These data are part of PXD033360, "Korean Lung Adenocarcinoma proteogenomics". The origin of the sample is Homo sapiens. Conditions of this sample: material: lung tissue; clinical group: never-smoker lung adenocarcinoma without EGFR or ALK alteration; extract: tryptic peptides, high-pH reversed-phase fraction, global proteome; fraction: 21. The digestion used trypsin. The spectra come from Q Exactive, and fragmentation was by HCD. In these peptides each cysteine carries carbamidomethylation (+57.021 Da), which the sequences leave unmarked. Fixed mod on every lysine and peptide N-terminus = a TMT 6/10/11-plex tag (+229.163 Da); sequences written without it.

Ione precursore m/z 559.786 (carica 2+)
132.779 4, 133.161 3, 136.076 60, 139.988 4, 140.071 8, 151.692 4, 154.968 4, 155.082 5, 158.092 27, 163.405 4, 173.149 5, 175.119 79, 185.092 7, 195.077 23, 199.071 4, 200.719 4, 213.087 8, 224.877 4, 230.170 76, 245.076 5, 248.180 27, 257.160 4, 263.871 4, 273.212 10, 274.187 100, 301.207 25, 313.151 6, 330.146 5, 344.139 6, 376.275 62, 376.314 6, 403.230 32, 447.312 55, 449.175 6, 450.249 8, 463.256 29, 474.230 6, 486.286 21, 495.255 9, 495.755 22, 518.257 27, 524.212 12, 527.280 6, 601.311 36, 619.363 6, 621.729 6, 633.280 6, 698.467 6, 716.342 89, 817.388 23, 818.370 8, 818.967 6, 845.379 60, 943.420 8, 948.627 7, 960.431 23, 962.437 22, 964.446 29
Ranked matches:
1. AGQDDEVR (confidence 99%)
Modifications: only the fixed ones; Molecular formula: C42[13C]4H76N13[15N]O18; Monoisotopic mass: 1117.5567 Da; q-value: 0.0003; From protein: GA-binding protein subunit beta-1 (GABPB1, Q06547); Residues whose order the peaks leave open: G2-Q3
Labelled peaks: 158.09: y1-NH3 | 175.12: y1 | 230.17: cleaved tag | 245.08: internal-DE | 257.16: y2-NH3 | 273.21: a1 | 274.19: y2 | 301.21: b1 | 403.23: y3 | 486.29: b3 | 518.26: y4 | 601.31: b4 | 633.28: y5 | 716.34: b5 | 817.39: a6 | 818.37: y7 | 845.38: b6